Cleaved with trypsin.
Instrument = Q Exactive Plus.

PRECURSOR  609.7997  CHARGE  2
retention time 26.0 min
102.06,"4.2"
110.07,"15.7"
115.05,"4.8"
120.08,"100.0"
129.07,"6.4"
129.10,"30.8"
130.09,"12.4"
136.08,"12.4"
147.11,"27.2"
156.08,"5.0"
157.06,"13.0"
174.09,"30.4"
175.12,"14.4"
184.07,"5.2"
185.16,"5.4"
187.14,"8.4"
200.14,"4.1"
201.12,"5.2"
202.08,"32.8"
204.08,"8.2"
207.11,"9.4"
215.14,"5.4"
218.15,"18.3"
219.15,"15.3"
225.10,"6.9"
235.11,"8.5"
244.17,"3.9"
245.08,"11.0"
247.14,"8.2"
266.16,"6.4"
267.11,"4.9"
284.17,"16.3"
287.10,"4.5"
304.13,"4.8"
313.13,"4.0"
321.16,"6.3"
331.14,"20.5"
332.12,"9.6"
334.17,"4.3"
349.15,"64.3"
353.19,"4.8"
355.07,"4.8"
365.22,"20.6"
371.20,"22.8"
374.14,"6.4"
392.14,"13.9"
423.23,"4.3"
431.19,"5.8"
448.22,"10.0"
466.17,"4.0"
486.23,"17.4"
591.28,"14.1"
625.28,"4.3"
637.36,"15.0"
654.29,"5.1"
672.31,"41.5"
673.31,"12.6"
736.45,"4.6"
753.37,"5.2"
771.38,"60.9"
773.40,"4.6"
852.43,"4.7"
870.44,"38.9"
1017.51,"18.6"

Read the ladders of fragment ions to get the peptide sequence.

Charge 2+ and m/z 609.7997 put the neutral mass of the precursor at 1217.585 Da.

For the y series, read from the C-terminus and start from water plus a proton (19.018):
y1 147.11: +128.09 = K
y2 284.17: +137.06 = H
y3 371.20: +87.03 = S
y4 486.23: +115.03 = D
y5 672.31: +186.08 = W
y6 771.38: +99.07 = V
y7 870.44: +99.06 = V
y8 1017.51: +147.07 = F
From the final y ion to the full peptide (MH+): 201.08 = perhaps N + S (order unknown)

Stepping through the b ions from the N-terminus, beginning from a proton (1.007):
b2 202.08: +201.07 = perhaps N + S (order unknown)
b3 349.15: +147.07 = F
b4 448.22: +99.07 = V

Reading, N- to C-terminus: [gap 201.07]FVVWDSHK (unresolved stretches are given as masses).

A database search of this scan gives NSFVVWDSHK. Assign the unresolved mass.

NS accounts for the 201.07 gap (calc. 201.075).
The peptide's calculated mass is 1217.583 Da.

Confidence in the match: 99%
Annotation: 110.07 is H immonium, 120.08 is F immonium, 129.10 is y1-H2O, 130.09 is y1-NH3, 147.11 is y1, 174.09 is a2, 184.07 is b2-H2O, 202.08 is b2, 207.11 is internal SF-CO, 219.15 is internal FV-CO, 225.10 is internal SH, 235.11 is internal SF, 247.14 is internal FV, 266.16 is y2-H2O, 284.17 is y2, 321.16 is a3, 331.14 is b3-H2O, 332.12 is b3-NH3, 334.17 is internal SFV, 349.15 is b3, 353.19 is y3-H2O, 371.20 is y3, 431.19 is b4-NH3, 448.22 is b4, 486.23 is y4, 654.29 is y5-H2O, 672.31 is y5, 753.37 is y6-H2O, 771.38 is y6, 852.43 is y7-H2O, 870.44 is y7, 1017.51 is y8